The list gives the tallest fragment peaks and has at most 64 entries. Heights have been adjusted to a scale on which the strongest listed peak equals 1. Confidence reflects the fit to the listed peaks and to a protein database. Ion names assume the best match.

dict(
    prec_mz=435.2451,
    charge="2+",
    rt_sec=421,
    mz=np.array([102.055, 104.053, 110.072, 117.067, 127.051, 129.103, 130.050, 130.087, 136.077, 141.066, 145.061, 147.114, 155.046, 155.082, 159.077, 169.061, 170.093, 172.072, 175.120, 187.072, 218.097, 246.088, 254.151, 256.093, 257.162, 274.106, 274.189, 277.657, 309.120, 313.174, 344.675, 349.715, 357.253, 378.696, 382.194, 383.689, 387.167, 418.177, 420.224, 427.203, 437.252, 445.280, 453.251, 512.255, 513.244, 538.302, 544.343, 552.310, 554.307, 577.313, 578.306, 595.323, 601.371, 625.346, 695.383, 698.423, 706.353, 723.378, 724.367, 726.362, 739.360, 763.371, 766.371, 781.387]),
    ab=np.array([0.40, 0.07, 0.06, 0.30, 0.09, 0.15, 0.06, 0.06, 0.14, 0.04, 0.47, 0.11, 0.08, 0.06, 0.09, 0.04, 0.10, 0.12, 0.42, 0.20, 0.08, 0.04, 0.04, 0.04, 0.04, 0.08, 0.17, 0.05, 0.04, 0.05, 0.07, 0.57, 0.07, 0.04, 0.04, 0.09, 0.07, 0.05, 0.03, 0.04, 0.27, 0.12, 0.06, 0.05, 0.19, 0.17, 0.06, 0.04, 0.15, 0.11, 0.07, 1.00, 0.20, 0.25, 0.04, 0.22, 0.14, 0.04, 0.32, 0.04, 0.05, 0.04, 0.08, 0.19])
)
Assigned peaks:
* 129.103 = y1-H2O+
* 130.087 = y1-NH3+
* 147.114 = y1+
* 155.046 = b2-NH3+
* 172.072 = b2+
* 254.151 = internal-PGV
* 309.120 = b4-NH3+
* 349.715 = y8++
* 445.280 = y5+
* 453.251 = internal-PGVAGA
* 544.343 = y6+
* 601.371 = y7+
* 695.383 = a9+
* 698.423 = y8+
* 706.353 = b9-NH3+
* 723.378 = b9+
Candidates:
- GNPGVAGAVK | 90%
Formula: C37H64N12O12
Monoisotopic mass: 868.4767 Da
Mass error: -1.2 ppm
Matched intensity: 24%
Protein match: Phosphate-binding protein (DEACI_0982, A0A8S0X3W3)
Protein positions: 225-234
Protein's organism: Acididesulfobacillus acetoxydans
Neutral mass: 868.476 Da
Likely co-fragmented peptide: SGEGTYVR (2+), giving b2+ 145.061, y1+ 175.120, b3+ 274.106, y2+ 274.189, y3+ 437.252, y4+ 538.302, y5+ 595.323, y6+ 724.367, y7+ 781.387

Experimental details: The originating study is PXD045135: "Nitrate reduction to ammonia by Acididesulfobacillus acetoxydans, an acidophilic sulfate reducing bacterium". The sample was taken from Acididesulfobacillus acetoxydans. Sample conditions: strain: DSM 29876; material: cells; medium: anoxic basal medium with glycerol and yeast extract; time: mid-exponential phase; treatment: nitrate as electron acceptor (20 mM nitrate). Enzyme: trypsin. Note that the data were acquired on Orbitrap Exploris 480 with HCD fragmentation.